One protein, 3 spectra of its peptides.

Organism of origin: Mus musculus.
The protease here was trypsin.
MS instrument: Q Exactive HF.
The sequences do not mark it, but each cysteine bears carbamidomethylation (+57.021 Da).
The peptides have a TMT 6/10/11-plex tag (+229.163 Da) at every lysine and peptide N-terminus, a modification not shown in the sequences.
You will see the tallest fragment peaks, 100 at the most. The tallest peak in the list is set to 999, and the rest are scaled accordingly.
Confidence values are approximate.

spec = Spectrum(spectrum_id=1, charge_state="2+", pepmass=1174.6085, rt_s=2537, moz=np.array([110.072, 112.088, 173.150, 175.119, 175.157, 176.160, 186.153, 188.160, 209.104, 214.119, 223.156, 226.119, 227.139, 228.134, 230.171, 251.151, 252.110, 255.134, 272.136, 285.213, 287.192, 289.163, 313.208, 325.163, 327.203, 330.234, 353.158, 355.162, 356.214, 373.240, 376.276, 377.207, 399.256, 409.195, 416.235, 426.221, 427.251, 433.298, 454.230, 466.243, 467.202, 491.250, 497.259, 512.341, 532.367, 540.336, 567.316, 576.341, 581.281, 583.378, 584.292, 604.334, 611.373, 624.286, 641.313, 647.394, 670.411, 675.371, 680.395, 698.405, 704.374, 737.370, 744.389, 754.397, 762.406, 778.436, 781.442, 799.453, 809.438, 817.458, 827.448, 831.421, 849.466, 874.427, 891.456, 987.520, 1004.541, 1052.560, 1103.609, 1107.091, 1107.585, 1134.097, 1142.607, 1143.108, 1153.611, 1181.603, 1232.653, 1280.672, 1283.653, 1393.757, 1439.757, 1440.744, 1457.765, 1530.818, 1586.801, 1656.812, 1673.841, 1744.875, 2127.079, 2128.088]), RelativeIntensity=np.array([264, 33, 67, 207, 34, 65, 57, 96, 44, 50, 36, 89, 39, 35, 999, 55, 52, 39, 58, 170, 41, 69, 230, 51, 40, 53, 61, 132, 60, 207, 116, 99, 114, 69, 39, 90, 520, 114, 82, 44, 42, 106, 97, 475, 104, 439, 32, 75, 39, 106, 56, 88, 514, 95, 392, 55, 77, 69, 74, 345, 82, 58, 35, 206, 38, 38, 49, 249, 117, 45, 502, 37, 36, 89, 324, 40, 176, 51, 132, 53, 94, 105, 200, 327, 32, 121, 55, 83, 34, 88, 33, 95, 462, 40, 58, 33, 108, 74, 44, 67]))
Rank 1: M[Oxidation]NLASEPQEVLHIGSAHNR, very strong, 99%
Peak annotations:
imm. H	110.072
imm. R-17	112.088
y1	175.119
tag ion	230.171
y2-17	272.136
y2	289.163
int. GSAH	353.158
int. EPQ	355.162
b1	377.207
y3-17	409.195
y3	426.221
b2-64	427.251
int. PQEV	454.230
b2	491.250
y4	497.259
b3-64	540.336
int. PQEVL	567.316
a3	576.341
y5	584.292
b3	604.334
b4-64	611.373
y6-17	624.286
y6	641.313
b4	675.371
b5-64	698.405
int. PQEVLH	704.374
y7-17	737.370
b5-18	744.389
y7	754.397
b5	762.406
b6-64	827.448
b6-17	874.427
y9-17	987.520
y9	1004.541
b8-64	1052.560
y10	1103.609
prec-64(2+)	1142.607
prec-64(2+) isotope	1143.108
b9-64	1181.603
y11	1232.653
b10-64	1280.672
b11-64	1393.757
b11-18	1439.757
b11	1457.765
b12-64	1530.818
y14	1586.801
y15-17	1656.812
y15	1673.841
y16	1744.875

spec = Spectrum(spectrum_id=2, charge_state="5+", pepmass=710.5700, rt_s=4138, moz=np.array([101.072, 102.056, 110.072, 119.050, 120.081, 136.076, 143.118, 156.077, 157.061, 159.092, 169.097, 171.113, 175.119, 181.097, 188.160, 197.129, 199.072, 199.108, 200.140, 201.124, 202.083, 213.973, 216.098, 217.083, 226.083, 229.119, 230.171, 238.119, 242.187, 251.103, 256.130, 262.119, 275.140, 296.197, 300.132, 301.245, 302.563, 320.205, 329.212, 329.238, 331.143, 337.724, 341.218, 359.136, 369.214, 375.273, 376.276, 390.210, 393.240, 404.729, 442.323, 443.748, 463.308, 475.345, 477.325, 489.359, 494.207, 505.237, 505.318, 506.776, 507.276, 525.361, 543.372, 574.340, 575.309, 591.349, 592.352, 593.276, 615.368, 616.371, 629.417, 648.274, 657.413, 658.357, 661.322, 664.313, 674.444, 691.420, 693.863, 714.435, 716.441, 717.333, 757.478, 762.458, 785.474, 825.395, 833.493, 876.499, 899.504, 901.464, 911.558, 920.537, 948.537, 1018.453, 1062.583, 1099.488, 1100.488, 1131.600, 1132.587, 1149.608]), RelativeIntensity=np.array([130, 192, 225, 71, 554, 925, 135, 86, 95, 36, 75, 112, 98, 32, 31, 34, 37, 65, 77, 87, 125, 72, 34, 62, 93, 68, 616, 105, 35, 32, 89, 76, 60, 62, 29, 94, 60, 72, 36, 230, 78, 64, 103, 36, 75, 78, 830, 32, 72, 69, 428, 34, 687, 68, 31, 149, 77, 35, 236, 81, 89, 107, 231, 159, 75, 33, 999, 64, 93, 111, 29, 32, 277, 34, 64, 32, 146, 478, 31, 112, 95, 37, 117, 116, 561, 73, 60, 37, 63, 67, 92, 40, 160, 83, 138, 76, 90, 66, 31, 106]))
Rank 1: VITNQYNSPTGLYSSENISNFNNAVESK, very strong, 99%
Peak annotations:
imm. Q	101.072
imm. E	102.056
imm. F	120.081
imm. Y	136.076
int. GL-28	143.118
int. GL	171.113
int. PT-18	181.097
int. SE-18	199.072
int. PT	199.108
int. IS	201.124
int. NS	202.083
int. TN	216.098
int. SE	217.083
int. VE	229.119
tag ion	230.171
int. PTG-18	238.119
int. YS	251.103
int. PTG	256.130
int. NF	262.119
int. NNA	300.132
a1	301.245
b1	329.238
int. PTGL	369.214
y1	376.276
b2	442.323
y2	463.308
b3-18	525.361
b3	543.372
y3-18	574.340
y3	592.352
a4	629.417
b4	657.413
y4	691.420
a5	757.478
y5	762.458
b5	785.474
y6	876.499
a6	920.537
b6	948.537
b7	1062.583
b8-18	1131.600
b8-17	1132.587
b8	1149.608

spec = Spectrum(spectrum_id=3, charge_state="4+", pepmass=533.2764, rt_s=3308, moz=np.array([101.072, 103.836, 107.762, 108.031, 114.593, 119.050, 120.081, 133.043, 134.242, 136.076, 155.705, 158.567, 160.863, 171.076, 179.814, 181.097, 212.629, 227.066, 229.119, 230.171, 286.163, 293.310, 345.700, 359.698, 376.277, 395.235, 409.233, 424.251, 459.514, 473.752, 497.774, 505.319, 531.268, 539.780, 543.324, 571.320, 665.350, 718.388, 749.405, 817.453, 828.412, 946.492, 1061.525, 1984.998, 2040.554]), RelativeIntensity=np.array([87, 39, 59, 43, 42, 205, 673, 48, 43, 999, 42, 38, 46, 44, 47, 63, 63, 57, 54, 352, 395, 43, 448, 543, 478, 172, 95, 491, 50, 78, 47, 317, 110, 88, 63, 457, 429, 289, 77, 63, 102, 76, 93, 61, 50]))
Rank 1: GHFFVEDQIYCEK, very strong, 99%
Peak annotations:
imm. Q	101.072
imm. F	120.081
imm. C(cam)	133.043
imm. Y	136.076
b2(2+)	212.629
int. VE	229.119
tag ion	230.171
b3(2+)	286.163
b4(2+)	359.698
y1	376.277
b5(2+)	409.233
b2	424.251
b6(2+)	473.752
y2	505.319
b7(2+)	531.268
a3	543.324
b3	571.320
y3	665.350
b4	718.388
b5	817.453
y4	828.412
b6	946.492
b7	1061.525

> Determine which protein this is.
PDZ and LIM domain protein 1 (Pdlim1, O70400).

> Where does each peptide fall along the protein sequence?
MNLASEPQEVLHIGSAHNR (104-122), VITNQYNSPTGLYSSENISNFNNAVESK (137-164), GHFFVEDQIYCEK (295-307).

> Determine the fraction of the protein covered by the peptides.
Out of 327 residues, 60; that is 18%.